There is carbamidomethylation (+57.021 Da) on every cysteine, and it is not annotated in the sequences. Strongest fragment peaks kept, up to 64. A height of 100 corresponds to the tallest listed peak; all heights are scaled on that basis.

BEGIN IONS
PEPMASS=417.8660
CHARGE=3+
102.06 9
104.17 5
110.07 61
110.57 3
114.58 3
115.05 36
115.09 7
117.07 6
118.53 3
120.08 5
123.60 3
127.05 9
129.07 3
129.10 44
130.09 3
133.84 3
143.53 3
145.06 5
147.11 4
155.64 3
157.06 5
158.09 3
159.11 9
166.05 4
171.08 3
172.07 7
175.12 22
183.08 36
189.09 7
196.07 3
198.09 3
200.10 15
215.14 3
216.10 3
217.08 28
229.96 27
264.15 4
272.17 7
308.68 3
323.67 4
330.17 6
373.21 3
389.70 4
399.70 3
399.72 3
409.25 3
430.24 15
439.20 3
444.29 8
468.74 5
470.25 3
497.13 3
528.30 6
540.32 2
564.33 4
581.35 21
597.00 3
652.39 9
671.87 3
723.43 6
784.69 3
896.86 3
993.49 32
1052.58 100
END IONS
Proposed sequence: GGGSGGTNHPSAPR
Probability correct: 99%
Modifications: none; Elemental formula: C49H78N20O19; Theoretical neutral mass: 1250.5752 Da; Mass error: +0.8 ppm; Intensity explained: 31%; Backbone bonds with an ion: 9 of 13; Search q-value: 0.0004
Fragment ions: {"175.12": "y1", "272.17": "y2", "430.24": "y4", "264.15": "y5²⁺", "389.70": "y7²⁺", "468.74": "y9²⁺", "993.49": "y10", "115.05": "b2", "172.07": "b3", "158.09": "y1-NH3", "323.67": "y6-H2O²⁺", "198.09": "internal-GGT-H2O", "216.10": "internal-GGT", "110.07": "Imm-H"}

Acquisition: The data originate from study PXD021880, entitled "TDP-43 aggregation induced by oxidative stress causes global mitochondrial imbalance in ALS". Source organism: Mus musculus. Digestion was done with trypsin. Mass spectrometer used: Q Exactive HF. Peaks come from MaxQuant's processed lists, in which most multiply charged fragments are given as 1+.